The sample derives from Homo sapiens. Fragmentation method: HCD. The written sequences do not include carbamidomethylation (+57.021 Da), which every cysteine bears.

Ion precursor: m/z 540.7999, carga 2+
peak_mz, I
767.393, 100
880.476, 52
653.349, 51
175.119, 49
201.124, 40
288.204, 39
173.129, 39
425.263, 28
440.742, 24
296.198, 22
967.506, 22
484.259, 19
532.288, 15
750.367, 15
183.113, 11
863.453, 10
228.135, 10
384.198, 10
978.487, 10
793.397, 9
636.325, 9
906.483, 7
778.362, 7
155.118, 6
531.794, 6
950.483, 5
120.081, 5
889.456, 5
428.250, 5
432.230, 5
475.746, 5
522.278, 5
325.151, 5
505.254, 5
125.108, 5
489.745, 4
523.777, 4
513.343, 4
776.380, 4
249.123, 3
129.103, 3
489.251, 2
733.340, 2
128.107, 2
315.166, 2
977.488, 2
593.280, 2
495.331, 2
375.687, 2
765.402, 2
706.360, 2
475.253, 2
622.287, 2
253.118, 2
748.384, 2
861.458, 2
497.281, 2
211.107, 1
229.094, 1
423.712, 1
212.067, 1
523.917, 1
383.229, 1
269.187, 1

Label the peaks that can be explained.
| m/z | ion |
|---|---|
| 175.119 | y1 +R |
| 288.204 | y2 +L |
| 425.263 | y3 +H |
| 653.349 | y5 +NN |
| 767.393 | y6 +N |
| 384.198 | y6++ |
| 880.476 | y7 +L |
| 440.742 | y7++ |
| 967.506 | y8 +S |
| 484.259 | y8++ |
| 201.124 | b2 +LS |
| 428.250 | b4 +LN |
| 793.397 | b7 +NNH |
| 906.483 | b8 +L |
| 522.278 | y4-NH3 |
| 636.325 | y5-NH3 |
| 750.367 | y6-NH3 |
| 375.687 | y6-NH3++ |
| 863.453 | y7-NH3 |
| 432.230 | y7-NH3++ |
| 950.483 | y8-NH3 |
| 475.253 | y8-H2O++ |
| 475.746 | y8-NH3++ |
| 183.113 | b2-H2O |
| 296.198 | b3-H2O |
| 889.456 | b8-NH3 |
| 173.129 | a2 |
| 765.402 | a7 |
| 531.794 | p-H2O++ |
| 532.288 | p-NH3++ |
| 228.135 | int. LN |
| 229.094 | int. NN |
| 315.166 | int. SLN |

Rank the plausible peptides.
LSLNNNHLR
Est. probability: 0.99

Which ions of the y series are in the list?
y1, y2, y3, y5, y6, y7 and y8.

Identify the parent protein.
Leucine-rich repeat-containing protein 57 (LRRC57, Q8N9N7), residues 90 to 98.